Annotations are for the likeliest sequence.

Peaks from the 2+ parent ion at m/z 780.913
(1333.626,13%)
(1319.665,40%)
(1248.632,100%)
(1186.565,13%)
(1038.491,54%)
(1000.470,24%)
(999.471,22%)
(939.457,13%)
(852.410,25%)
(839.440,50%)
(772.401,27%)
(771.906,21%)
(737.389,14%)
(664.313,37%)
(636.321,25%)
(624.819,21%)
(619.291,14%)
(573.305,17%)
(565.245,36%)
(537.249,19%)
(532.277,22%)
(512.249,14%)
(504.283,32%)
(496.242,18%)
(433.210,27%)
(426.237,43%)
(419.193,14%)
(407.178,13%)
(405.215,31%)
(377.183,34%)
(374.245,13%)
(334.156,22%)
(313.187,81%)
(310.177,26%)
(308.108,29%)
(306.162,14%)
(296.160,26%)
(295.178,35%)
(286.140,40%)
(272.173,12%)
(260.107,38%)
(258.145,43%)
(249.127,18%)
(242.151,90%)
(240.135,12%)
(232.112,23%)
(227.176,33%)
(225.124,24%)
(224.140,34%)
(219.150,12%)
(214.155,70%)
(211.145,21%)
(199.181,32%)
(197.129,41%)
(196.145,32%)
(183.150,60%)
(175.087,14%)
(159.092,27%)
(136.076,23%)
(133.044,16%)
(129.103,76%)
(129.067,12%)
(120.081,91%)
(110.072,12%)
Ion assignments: 310.177 -> y2 +KY; 496.242 -> y4 +GE; 737.389 -> y6 +QL; 852.410 -> y7 +D; 1038.491 -> y8 +W; 1248.632 -> y10 +PI; 624.819 -> y10++; 1319.665 -> y11 +A; 242.151 -> b2 +QL; 313.187 -> b3 +A; 224.140 -> b2-H2O; 225.124 -> b2-NH3; 295.178 -> b3-H2O; 296.160 -> b3-NH3; 214.155 -> a2; 771.906 -> prec-H2O++; 772.401 -> prec-NH3++; 512.249 -> int. PIWD; 136.076 -> Y immonium; 159.092 -> W immonium
Suggested sequence: QLAPIWDQLGEKY, probability 99%
Mods: none; Calculated mass: 1559.7984 Da; Bonds covered: 7 of 12; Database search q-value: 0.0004; Order taken from the database: Q1-L2, P4-I5, Q8-L9, G10-E11, K12-Y13

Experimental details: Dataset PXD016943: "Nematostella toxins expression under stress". The origin of the sample is Nematostella vectensis. The study asks how abiotic stress affects venom (toxin) production in the sea anemone Nematostella vectensis from populations along a latitudinal cline. For proteomics, female polyps from a Massachusetts and a North Carolina population were exposed to a combined stress (heat, salinity, UV) or kept at control conditions, and their proteomes were compared by label-free quantification, with control and stress samples run in pairs and technical triplicates. The protease here was trypsin. Spectra were acquired by HCD fragmentation; the instrument was Q Exactive.